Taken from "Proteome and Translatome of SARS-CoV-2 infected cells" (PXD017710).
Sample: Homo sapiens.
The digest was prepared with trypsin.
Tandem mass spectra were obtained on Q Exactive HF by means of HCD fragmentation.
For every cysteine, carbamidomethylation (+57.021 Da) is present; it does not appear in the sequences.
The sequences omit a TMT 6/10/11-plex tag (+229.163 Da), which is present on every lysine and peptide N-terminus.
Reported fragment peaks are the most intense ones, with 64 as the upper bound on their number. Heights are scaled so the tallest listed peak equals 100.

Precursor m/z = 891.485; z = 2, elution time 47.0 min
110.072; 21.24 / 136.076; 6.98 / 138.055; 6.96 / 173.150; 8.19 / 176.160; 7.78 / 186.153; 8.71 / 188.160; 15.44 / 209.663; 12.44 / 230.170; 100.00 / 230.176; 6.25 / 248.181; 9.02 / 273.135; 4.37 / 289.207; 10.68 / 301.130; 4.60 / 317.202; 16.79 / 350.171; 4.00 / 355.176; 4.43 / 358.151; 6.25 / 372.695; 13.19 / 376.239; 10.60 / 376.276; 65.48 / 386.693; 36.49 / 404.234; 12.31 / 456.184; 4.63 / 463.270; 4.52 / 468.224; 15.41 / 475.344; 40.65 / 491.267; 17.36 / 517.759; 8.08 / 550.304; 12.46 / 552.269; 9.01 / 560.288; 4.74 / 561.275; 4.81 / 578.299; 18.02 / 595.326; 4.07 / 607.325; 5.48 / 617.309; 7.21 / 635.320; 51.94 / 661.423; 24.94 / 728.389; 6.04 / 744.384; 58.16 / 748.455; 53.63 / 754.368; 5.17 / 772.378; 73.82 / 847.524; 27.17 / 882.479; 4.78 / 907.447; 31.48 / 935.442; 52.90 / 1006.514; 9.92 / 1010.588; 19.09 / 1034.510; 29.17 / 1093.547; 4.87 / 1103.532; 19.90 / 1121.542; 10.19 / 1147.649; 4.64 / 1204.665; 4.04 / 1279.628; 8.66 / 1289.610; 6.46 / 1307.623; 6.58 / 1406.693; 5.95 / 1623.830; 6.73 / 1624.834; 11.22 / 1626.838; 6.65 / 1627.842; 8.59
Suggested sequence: SSSSGHYVSWVK
ID confidence: 99%
PTMs: only the fixed ones; Theoretical neutral mass: 1780.9514 Da; Bonds covered: 11 of 11; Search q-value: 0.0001; Species: Homo sapiens; Residues whose order the peaks leave open: none
Labelled peaks:
230.170,cleaved tag
772.378,b6
376.276,y1
744.384,a6
748.455,y4
935.442,b7
635.320,b5
475.344,y2
386.693,b6++
907.447,a7
1034.510,b8
847.524,y5
661.423,y3
110.072,Imm-H
1103.532,b9-H2O
1010.588,y6
578.299,b4
491.267,b3
317.202,b1
468.224,b7++
550.304,a4
404.234,b2
289.207,a1
376.239,a2
1121.542,b9
1006.514,a8
552.269,b9-H2O++
1279.628,a10
517.759,b8++
617.309,b5-H2O
136.076,Imm-Y
1307.623,b10
1289.610,b10-H2O
358.151,int(GHY)
1406.693,b11
607.325,a5
754.368,b6-H2O
1093.547,a9
561.275,b9++
882.479,p-H2O++
560.288,b4-H2O
1147.649,y7
301.130,int(HY)
463.270,a3
273.135,int(HY-CO)
1204.665,y8
350.171,int(YVS)